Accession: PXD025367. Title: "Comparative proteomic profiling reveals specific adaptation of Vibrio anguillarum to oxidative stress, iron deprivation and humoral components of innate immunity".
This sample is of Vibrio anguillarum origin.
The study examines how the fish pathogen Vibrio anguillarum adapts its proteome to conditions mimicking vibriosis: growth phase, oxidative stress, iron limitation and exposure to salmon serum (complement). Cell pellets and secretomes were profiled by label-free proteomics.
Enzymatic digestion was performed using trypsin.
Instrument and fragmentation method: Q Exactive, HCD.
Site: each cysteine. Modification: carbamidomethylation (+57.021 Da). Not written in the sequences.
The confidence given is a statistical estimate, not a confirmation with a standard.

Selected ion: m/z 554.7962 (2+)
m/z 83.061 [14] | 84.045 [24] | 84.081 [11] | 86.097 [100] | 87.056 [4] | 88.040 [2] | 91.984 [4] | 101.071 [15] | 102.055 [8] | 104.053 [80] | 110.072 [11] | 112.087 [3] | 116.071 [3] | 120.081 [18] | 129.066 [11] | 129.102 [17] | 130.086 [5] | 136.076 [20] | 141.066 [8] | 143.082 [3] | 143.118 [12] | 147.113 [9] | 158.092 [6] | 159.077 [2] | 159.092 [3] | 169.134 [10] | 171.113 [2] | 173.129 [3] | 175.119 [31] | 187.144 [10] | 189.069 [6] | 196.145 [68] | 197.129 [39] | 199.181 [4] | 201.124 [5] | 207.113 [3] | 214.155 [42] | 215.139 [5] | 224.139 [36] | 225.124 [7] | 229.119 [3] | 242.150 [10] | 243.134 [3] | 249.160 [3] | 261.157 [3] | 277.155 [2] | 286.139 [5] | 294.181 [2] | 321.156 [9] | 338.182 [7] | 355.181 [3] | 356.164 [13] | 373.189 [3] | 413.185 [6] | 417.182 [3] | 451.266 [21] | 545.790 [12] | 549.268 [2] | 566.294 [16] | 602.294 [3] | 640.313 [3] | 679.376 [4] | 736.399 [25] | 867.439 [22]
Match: QLMGIDLYR 99%
Modifications: none | Precursor mass error: +2.9 ppm | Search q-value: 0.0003 | Protein match: Phosphoenolpyruvate carboxylase (ppc, A0AAW4BCB9) | Species: Vibrio anguillarum | Observed mass: 1107.578 Da
Labelled peaks: 84.045 (immonium Q-NH3), 86.097 (immonium L/I), 88.040 (immonium D), 101.071 (a1), 104.053 (immonium M), 112.087 (immonium R-NH3), 136.076 (immonium Y), 143.118 (int(GI-CO)), 158.092 (y1-NH3), 171.113 (int(GI)), 175.119 (y1), 189.069 (int(MG)), 201.124 (int(ID-CO)), 214.155 (a2), 224.139 (b2-H2O), 225.124 (b2-NH3), 229.119 (int(ID)), 242.150 (b2), 249.160 (int(LY-CO)), 277.155 (int(LY)), 286.139 (int(GID)), 321.156 (y2-NH3), 338.182 (y2), 355.181 (b3-H2O), 356.164 (b3-NH3), 373.189 (b3), 413.185 (b4-NH3), 417.182 (int(MGID)), 451.266 (y3), 545.790 (parent-H2O^2+), 549.268 (y4-NH3), 566.294 (y4), 640.313 (b6-H2O), 679.376 (y5), 736.399 (y6), 867.439 (y7)